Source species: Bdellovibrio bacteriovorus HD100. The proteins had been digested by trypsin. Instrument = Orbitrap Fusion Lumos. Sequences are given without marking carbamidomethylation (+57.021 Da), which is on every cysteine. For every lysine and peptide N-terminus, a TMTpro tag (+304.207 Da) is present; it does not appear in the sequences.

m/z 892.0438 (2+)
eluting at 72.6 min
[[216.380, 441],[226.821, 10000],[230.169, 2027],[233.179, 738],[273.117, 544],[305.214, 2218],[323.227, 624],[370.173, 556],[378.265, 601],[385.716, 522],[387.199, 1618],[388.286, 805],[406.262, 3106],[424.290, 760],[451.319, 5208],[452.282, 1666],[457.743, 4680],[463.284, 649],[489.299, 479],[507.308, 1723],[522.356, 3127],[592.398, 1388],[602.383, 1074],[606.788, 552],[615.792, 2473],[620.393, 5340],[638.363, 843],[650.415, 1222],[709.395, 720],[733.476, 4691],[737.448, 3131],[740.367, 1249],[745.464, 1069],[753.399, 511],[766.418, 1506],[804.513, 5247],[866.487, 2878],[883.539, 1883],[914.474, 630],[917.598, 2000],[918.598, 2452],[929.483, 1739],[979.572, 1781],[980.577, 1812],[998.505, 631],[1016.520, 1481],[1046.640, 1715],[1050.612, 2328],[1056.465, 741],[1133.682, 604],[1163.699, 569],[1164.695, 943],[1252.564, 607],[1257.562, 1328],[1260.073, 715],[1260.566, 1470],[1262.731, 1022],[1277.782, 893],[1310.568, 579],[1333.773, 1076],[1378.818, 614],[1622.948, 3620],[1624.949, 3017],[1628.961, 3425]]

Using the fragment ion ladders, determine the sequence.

Precursor neutral mass is 1782.073 Da (m/z 892.0438, charge state 2+).

In the y series, reading runs from the C-terminus and begins at water plus a proton (19.018):
y1 451.319: +432.301 = K(+304.21)
y2 522.356: +71.037 = A
y3 650.415: +128.059 = Q
y4 737.448: +87.033 = S
y5 866.487: +129.039 = E
y6 979.572: +113.085 = L/I
y7 1050.612: +71.040 = A
y8 1163.699: +113.087 = L/I
How far from the last y ion to MH+? 619.38 = a stretch of undetermined residues

We read the b series from the N-terminus, starting from a proton (1.007):
b1 406.262: +405.255 = T with the terminal +304.21
b2 507.308: +101.046 = T
b3 620.393: +113.085 = L/I
b4 733.476: +113.083 = L/I
b5 804.513: +71.037 = A
b6 917.598: +113.085 = L/I
b7 1046.640: +129.042 = E
b8 1133.682: +87.042 = S
Last b ion to MH+ minus water: 631.39 = a stretch of undetermined residues

The sequence assigned to this spectrum is TTLLAIESQAK, and its computed mass is 1782.075 Da. The masses do not tell L from I, so that choice is not read from the ladders.

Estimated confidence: 0.99
Explained peaks:
intact tag: 305.214
a1: 378.265
b1: 406.262
y1: 451.319
b2-18: 489.299
b2: 507.308
y2: 522.356
a3: 592.398
b3-18: 602.383
b3: 620.393
y3: 650.415
b4: 733.476
y4: 737.448
b5: 804.513
y5: 866.487
b6: 917.598
y6: 979.572
y6+i: 980.577
b7: 1046.640
y7: 1050.612
b8: 1133.682
y8: 1163.699
Probable second peptide in the scan: FWAGYSWQDNSDGSGAVRPDR/3 at m/z 892.42, with y3 387.199, b2 638.363, b3 709.395, b4 766.418, y9 914.474, b5 929.483, b6 1016.520